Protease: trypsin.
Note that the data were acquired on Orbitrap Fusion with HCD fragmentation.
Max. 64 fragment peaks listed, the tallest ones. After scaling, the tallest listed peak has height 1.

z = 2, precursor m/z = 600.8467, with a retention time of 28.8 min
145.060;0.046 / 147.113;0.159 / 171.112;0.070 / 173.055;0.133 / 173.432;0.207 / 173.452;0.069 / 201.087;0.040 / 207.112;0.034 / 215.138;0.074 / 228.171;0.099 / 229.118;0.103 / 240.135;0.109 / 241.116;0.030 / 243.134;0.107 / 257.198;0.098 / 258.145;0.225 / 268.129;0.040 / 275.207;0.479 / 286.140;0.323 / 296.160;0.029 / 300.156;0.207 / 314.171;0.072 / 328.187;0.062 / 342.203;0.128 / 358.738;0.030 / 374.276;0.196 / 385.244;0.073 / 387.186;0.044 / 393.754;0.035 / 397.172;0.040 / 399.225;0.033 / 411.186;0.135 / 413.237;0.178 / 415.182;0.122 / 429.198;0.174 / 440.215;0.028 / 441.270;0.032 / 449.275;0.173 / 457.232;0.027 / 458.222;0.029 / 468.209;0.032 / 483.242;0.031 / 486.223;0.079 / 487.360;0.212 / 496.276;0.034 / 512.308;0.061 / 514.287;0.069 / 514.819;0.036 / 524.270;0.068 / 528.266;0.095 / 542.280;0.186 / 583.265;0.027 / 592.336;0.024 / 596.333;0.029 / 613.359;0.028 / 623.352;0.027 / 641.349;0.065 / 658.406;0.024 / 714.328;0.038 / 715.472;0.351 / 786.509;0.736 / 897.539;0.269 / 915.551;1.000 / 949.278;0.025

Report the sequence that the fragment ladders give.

The precursor m/z of 600.8467 at charge 2+ translates to a neutral mass of 1199.679 Da.

The y series goes from the C-terminus, and its starting value is water plus a proton (19.018):
y1 147.113: +128.095 = K
y2 275.207: +128.094 = K
y3 374.276: +99.069 = V
y4 487.360: +113.084 = L/I
y6 715.472: +228.112 = possibly D + L/I, or E + V, or M + P (order not shown)
y7 786.509: +71.037 = A
y8 915.551: +129.042 = E
The gap from the last y ion to the whole peptide (MH+) is 285.14, which corresponds to possibly E + R, or V + W (order not shown)

b series, read from the N-terminus, beginning at a proton (1.007):
b2 173.055: +172.048 = possibly D + G (order not shown)
b3 286.140: +113.085 = L/I
b4 415.182: +129.042 = E
b5 486.223: +71.041 = A
b7 714.328: +228.105 = possibly D + L/I, or E + V, or M + P, or N + N (order not shown)

Putting the steps together: <172.048>LEA<228.105>LVKK. This is not a full sequence. Each L may be isoleucine.

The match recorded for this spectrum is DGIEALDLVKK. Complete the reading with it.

The gap of 172.048 is DG, calculated 172.048.
The gap of 228.105 is LD, calculated 228.111.
Whole peptide: calculated 1199.676 Da, measured 1199.679.

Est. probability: 99%
Interpreted peaks:
* 145.060 = a2
* 147.113 = y1
* 171.112 = int(GI)
* 173.055 = b2
* 201.087 = int(EA)
* 215.138 = int(IE-CO)
* 228.171 = int(VK)
* 229.118 = int(LD)
* 243.134 = int(IE)
* 257.198 = y2-H2O
* 258.145 = a3
* 268.129 = b3-H2O
* 275.207 = y2
* 286.140 = b3
* 296.160 = int(IEA-H2O)
* 300.156 = int(GIE)
* 314.171 = int(IEA)
* 328.187 = int(DLV)
* 342.203 = int(LDL)
* 374.276 = y3
* 385.244 = y7-NH3 2+
* 387.186 = a4
* 393.754 = y7 2+
* 397.172 = b4-H2O
* 413.237 = int(ALDL)
* 415.182 = b4
* 429.198 = int(EALD)
* 441.270 = int(LDLV)
* 449.275 = y8-H2O 2+
* 458.222 = a5
* 468.209 = b5-H2O
* 486.223 = b5
* 487.360 = y4
* 514.819 = y9 2+
* 592.336 = precursor-NH3 2+
* 714.328 = b7
* 715.472 = y6
* 786.509 = y7
* 897.539 = y8-H2O
* 915.551 = y8